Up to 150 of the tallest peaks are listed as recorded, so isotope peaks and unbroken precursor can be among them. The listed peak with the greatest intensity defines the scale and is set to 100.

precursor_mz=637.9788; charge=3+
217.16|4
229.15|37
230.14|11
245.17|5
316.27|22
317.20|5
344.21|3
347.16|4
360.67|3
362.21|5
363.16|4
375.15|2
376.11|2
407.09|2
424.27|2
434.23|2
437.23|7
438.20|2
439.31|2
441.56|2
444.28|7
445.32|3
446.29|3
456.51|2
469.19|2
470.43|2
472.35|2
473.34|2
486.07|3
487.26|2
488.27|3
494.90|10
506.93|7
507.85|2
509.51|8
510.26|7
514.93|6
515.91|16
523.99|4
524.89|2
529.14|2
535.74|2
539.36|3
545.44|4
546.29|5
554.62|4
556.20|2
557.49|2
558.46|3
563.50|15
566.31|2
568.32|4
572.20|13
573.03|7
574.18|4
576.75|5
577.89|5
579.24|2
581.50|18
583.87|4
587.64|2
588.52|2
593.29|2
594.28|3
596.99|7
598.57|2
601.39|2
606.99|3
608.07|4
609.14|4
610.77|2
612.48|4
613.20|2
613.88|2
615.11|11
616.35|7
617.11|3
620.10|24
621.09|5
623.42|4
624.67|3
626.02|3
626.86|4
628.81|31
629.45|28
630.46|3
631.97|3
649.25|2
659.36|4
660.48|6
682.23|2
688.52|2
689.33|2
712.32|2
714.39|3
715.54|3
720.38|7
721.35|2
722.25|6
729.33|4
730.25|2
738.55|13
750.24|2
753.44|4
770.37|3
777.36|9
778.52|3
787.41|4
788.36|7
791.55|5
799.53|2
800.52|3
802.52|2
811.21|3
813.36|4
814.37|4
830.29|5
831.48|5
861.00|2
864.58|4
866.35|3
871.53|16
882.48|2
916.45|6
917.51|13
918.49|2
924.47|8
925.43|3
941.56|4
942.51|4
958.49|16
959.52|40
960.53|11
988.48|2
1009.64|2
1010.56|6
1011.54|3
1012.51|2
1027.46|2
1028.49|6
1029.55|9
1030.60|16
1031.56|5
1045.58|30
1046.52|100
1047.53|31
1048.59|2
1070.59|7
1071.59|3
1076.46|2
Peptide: SPKRFPC[+57.0215]DFGPGEVRY
How sure: 0.90
Modifications: carbamidomethylation on C7
Molecular formula: C86H126N24O24S
Share of listed intensity explained: 6%
Backbone bonds with an ion: 4 of 15
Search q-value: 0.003
Protein: FRAS1-related extracellular matrix protein 2 (FREM2, Q5SZK8)
Location: 123-138
Neutral mass: 1910.915 Da
Order taken from the database: S1-D8, P11-E13, V14-Y16
Matched peaks:
b8++	494.90
y6	720.38
y6 13C	721.35
b13++	738.55
y7	777.36
y7 13C	778.52
y8	924.47
y8 13C	925.43

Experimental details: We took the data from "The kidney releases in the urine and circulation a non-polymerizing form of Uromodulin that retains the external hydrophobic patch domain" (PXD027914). The biological source of the sample is Homo sapiens. Experimental condition: method: Orbitrap Fusion Lumos, chymotrypsin digest, CID. Proteins were cut into peptides with chymotrypsin. Fragmentation used: CID. The fragment scans are low resolution (about ±0.5 m/z).